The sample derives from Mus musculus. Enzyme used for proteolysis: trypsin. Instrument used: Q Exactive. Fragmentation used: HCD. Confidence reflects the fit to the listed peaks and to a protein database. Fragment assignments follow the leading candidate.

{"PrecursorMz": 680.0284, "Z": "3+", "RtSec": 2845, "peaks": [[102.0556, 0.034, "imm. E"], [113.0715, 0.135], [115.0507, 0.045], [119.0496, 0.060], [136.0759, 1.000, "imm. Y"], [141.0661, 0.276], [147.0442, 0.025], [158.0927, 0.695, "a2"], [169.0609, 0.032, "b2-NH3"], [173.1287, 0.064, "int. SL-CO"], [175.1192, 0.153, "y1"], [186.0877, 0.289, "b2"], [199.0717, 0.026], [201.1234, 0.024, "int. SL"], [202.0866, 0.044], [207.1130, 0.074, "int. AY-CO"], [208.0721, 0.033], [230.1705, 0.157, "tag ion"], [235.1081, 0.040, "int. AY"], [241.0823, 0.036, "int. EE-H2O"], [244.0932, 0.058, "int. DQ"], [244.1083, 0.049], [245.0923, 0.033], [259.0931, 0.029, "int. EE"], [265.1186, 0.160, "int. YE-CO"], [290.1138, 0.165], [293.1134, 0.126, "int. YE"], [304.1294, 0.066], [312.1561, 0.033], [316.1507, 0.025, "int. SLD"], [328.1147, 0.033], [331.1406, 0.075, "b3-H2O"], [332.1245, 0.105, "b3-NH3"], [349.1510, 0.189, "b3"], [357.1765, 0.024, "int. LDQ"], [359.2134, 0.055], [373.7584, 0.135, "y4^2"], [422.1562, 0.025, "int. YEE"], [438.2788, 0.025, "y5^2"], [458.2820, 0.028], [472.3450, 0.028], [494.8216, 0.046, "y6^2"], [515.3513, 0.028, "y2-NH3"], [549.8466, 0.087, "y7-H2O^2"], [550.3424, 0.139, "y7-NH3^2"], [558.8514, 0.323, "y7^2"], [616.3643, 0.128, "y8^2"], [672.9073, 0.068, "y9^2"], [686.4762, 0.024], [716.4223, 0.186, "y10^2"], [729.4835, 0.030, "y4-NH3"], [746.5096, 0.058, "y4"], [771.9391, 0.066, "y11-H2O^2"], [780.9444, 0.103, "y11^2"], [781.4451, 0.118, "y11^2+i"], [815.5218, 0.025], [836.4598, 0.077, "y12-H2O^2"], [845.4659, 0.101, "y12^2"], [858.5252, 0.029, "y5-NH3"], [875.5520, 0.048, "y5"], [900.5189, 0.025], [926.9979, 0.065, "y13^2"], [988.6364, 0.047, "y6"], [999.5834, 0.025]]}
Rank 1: NAYEESLDQLETLK(tmt)R
Estimated confidence: almost certain, 99%
Formula: C85[13C]4H145N22[15N]O31; Monoisotopic mass: 2037.0581 Da; Precursor error: +2.6 ppm; Backbone bonds with an ion: 11 of 14; Measured neutral mass: 2037.063 Da; Order taken from the database: N1-A2, T12-K14